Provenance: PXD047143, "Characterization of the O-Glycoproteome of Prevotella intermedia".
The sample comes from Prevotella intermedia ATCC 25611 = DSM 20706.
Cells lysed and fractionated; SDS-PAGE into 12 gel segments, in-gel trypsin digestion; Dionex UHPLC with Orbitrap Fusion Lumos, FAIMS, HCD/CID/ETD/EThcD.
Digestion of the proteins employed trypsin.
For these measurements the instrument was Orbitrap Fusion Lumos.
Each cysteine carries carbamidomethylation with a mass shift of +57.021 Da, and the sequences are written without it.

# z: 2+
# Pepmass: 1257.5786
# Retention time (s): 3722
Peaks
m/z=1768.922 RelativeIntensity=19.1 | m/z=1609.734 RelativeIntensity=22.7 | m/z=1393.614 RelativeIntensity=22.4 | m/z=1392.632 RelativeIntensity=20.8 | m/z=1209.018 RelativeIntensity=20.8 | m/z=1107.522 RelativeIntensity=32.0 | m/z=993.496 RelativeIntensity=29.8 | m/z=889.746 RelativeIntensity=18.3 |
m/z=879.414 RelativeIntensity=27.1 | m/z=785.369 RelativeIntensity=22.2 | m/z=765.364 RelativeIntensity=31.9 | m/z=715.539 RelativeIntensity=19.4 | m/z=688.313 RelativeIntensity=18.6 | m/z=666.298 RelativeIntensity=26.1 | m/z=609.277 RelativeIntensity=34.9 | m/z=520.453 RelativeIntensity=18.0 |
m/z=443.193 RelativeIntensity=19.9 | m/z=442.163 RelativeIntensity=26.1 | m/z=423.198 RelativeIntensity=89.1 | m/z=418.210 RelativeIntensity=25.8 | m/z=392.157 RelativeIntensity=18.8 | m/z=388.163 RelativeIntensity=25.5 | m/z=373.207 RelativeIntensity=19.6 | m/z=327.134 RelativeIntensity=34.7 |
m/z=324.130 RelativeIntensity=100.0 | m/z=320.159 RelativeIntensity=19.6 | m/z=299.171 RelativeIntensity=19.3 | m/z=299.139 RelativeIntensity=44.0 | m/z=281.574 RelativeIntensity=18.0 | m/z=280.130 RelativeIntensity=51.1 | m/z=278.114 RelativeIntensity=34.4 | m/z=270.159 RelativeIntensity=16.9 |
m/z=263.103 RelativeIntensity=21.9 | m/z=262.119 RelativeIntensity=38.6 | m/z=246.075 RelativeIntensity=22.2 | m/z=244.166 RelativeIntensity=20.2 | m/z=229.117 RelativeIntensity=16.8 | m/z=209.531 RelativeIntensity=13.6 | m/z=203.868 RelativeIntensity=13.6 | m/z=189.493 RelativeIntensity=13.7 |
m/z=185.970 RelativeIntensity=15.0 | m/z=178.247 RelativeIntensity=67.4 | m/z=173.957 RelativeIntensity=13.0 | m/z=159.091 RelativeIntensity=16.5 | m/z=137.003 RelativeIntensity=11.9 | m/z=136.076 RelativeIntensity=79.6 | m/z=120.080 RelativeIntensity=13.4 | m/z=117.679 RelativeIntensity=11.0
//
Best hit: DAHVWGVNLDGNNVNFGVYYNF
Conf.: 0.90
Also possible: none found
Chemical formula: C116H156N30O34
Calculated mass: 2513.1400 Da
Precursor error: +1.0 ppm
Explained intensity: 58%
Bonds covered: 10 of 21
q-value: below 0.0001
Precursor neutral mass: 2513.143 Da
Residues whose order the peaks leave open: D1-H3, L9-D10, G11-N13, V14-Y19, N21-F22
Identified fragments:
| m/z | ion |
|---|---|
| 280.130 | y2 |
| 443.193 | y3 |
| 324.130 | b3 |
| 423.198 | b4 |
| 609.277 | b5 |
| 666.298 | b6 |
| 765.364 | b7 |
| 879.414 | b8 |
| 1107.522 | b10 |
| 1392.632 | b13 |
| 262.119 | y2-H2O |
| 263.103 | y2-NH3 |
| 229.117 | int(LD) |
| 278.114 | int(YN) |
| 299.139 | int(YY-CO) |
| 320.159 | int(GVY) |
| 327.134 | int(YY) |
| 418.210 | int(VNFG) |
| 120.080 | F immonium |
| 136.076 | Y immonium |
| 159.091 | W immonium |